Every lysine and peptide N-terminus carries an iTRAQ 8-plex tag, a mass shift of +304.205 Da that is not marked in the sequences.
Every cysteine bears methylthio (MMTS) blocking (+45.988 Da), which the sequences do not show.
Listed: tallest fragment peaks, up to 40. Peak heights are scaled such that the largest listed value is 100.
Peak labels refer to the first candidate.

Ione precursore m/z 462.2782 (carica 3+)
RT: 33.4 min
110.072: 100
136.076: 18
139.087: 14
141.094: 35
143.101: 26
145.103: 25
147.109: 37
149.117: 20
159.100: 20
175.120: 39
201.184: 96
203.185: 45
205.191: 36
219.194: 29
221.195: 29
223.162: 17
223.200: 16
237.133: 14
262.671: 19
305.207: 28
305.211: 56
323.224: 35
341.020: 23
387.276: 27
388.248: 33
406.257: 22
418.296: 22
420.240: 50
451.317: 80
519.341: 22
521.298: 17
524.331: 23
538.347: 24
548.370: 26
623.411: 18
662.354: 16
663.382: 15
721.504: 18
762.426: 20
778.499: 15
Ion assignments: 110.072 is immonium H, 175.120 is y1+, 262.671 is y4++, 305.211 is tag ion, 387.276 is y3+, 406.257 is b1+, 519.341 is b2+, 524.331 is y4+, 623.411 is y5+, 762.426 is b5+
First choice: TLAGDVHIVR - confident
Modified residues: only the fixed ones | Monoisotopic mass: 1383.8141 Da | Explained intensity: 28% | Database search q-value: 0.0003 | Protein: Vacuolar protein sorting-associated protein 29 (VPS29, Q9UBQ0) | Residues: 51-60 | Measured neutral mass: 1383.813 Da | Order not shown by the fragments: A3-D5, I8-V9

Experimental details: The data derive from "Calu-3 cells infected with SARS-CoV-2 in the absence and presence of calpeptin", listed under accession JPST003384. The sample comes from Homo sapiens. Experimental condition: strain: Calu-3; material: cells. The enzyme used for digestion was trypsin. MS/MS acquired on TripleTOF 5600.